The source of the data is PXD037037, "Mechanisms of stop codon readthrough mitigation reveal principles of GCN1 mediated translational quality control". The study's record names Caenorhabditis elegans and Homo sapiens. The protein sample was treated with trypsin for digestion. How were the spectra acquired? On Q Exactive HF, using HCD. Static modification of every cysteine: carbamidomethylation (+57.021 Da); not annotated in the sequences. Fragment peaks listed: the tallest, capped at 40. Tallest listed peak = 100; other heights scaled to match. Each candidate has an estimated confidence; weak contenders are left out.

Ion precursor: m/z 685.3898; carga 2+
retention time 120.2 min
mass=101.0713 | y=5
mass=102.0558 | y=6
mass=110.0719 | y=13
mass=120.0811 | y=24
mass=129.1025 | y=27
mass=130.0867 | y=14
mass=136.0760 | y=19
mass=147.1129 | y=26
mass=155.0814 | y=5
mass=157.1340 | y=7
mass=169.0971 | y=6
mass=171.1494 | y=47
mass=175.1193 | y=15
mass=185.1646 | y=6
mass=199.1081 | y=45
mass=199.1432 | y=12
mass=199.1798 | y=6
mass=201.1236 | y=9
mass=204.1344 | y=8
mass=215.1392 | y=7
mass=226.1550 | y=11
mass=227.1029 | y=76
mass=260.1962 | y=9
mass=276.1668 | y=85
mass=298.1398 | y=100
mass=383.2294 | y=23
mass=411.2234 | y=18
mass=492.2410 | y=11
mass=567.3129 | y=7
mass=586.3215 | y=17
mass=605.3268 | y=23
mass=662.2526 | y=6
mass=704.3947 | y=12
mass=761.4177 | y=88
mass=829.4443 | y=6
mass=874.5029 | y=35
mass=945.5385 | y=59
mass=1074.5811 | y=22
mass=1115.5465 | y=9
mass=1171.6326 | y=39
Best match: VVPEAIGVLTDTR [99%]
Error: +2.7 ppm
Bond coverage: 10 of 12
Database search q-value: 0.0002
Source protein: Bifunctional lysine-specific demethylase and histidyl-hydroxylase NO66 (jmjc-1, O01658)
Taxon: Caenorhabditis elegans
Fragment assignments: 298.1398 = PEA internal | 761.4177 = y7 | 276.1668 = y2 | 227.1029 = PE internal | 945.5385 = y9 | 171.1494 = a2 | 199.1081 = PE-CO internal | 1171.6326 = y11 | 874.5029 = y8 | 605.3268 = y5 | 1074.5811 = y10 | 411.2234 = PEAI internal | 586.3215 = y11^2 | 175.1193 = y1 | 704.3947 = y6 | 199.1432 = b2 | 492.2410 = y4 | 215.1392 = LT internal | 567.3129 = PEAIGV internal | 102.0558 = E immonium